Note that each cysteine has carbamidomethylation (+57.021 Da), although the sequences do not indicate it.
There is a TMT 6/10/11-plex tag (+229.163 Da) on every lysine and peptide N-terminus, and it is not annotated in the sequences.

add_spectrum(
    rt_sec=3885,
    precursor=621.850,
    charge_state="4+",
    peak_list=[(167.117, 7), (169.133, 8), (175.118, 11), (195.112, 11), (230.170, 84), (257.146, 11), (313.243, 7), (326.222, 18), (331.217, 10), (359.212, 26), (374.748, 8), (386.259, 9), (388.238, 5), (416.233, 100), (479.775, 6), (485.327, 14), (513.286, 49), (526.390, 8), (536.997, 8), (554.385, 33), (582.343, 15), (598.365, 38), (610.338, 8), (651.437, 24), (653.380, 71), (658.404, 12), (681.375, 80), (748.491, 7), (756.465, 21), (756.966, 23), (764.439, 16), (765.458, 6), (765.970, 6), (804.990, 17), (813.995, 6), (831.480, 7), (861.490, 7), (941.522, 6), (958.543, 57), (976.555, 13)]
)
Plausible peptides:
1) EGPPAPPPVKPPPS(+79.97)PVNIR 99%
Share of listed intensity explained: 85%
Backbone bonds with an ion: 7 of 18
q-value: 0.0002
Protein match: WAS/WASL-interacting protein family member 2 (WIPF2, Q8TF74)
Organism: Homo sapiens
Neutral mass: 2483.371 Da
Residues the ladder does not order: P6-S14, P15-I18
Assigned peaks: 167.117 -> int. PP-CO; 175.118 -> y1+; 195.112 -> int. PP; 230.170 -> tag ion; 331.217 -> a1+; 359.212 -> b1+; 388.238 -> a2+; 416.233 -> b2+; 479.775 -> y9-H3PO4++; 513.286 -> b3+; 554.385 -> int. PVK; 582.343 -> a4+; 598.365 -> y5+; 610.338 -> b4+; 651.437 -> int. PPVK; 653.380 -> a5+; 658.404 -> y10-H3PO4++; 681.375 -> b5+; 748.491 -> int. PPPVK; 756.465 -> y12-H3PO4++; 756.966 -> y12-H3PO4++ iso1; 764.439 -> y7-H3PO4+; 804.990 -> y13-H3PO4++; 861.490 -> y8-H3PO4+; 958.543 -> y9-H3PO4+

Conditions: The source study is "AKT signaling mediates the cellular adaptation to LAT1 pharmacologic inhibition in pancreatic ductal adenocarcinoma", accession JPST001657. Taxonomy: Homo sapiens. Digestion was done with trypsin. Spectra were acquired on Q Exactive.